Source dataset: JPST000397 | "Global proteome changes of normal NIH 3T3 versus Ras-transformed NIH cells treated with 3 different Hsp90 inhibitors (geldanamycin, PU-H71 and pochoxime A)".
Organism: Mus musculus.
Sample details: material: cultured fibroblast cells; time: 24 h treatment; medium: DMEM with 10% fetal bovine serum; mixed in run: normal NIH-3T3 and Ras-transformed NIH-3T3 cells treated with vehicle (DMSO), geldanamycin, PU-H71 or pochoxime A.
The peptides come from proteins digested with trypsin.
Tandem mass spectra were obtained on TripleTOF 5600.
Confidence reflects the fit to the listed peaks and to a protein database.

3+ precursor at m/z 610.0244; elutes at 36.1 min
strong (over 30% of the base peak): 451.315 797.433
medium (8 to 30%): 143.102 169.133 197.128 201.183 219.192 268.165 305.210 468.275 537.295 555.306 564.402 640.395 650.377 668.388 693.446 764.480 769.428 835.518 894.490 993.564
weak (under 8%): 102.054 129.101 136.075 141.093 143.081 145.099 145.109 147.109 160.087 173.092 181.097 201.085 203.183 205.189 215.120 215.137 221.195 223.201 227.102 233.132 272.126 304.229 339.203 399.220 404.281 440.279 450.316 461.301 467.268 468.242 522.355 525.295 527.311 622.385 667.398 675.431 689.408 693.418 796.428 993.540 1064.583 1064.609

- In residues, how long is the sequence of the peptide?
  A total of 11 residues.

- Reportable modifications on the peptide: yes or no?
  Yes, as follows: an iTRAQ 8-plex tag on the N-terminus and an iTRAQ 8-plex tag on K11.

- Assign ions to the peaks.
  451.32 = y_1 +K(itraq8) | 564.40 = y_2 +L | 693.45 = y_3 +E | 764.48 = y_4 +A | 835.52 = y_5 +A | 468.28 = b_1 +(itraq8)-Y | 555.31 = b_2 +S | 668.39 = b_3 +L | 797.43 = b_4 +E | 894.49 = b_5 +P | 993.56 = b_6 +V | 1064.58 = b_7 +A | 675.43 = y_3-H2O | 537.30 = b_2-H2O | 650.38 = b_3-H2O | 440.28 = a_1 | 527.31 = a_2 | 640.40 = a_3 | 143.08 = int AA | 169.13 = int PV-CO | 173.09 = int AE-CO | 197.13 = int PV | 201.09 = int AE | 227.10 = int EP | 268.17 = int PVA | 272.13 = int AAE | 339.20 = int PVAA | 468.24 = int PVAAE | 102.05 = imm(E) | 136.08 = imm(Y) | 305.21 = whole tag

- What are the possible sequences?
  (itraq8)-YSLEPVAAELK(itraq8) 99%

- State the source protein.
  Phosphoglycerate kinase 1 (Pgk1, P09411), residues 76 to 86.

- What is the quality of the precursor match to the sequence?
  Theoretical m/z 610.0274; mass error -4.9 ppm.